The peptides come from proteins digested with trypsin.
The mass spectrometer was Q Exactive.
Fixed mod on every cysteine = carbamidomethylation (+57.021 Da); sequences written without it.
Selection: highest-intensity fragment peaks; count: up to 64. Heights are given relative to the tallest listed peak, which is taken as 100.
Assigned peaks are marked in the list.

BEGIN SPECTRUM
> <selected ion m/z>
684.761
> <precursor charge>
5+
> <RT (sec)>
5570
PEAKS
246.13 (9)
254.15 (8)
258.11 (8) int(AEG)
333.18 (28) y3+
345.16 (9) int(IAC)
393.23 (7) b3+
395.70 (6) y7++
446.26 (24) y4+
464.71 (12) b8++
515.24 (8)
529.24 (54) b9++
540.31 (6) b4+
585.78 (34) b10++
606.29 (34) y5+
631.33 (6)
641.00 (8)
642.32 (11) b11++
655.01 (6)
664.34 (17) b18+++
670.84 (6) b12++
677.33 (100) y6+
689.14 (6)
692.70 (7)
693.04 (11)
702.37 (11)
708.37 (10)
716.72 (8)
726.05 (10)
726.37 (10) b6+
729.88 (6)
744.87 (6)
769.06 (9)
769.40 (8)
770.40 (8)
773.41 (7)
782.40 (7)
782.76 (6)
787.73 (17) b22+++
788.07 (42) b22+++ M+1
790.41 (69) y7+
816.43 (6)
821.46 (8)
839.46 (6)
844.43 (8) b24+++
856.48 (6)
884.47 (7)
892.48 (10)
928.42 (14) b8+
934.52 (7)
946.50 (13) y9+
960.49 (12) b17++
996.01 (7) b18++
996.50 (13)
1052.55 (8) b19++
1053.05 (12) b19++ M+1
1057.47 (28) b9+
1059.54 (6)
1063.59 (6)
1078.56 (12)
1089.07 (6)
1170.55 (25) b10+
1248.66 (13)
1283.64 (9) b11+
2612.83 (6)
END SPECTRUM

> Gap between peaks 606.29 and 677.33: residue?
The difference is 71.04, which corresponds to alanine (A), residue mass 71.04.

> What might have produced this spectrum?
RHVFGESDELIGQKVSHALAEGLGVIACIGEK
Reliability: 99%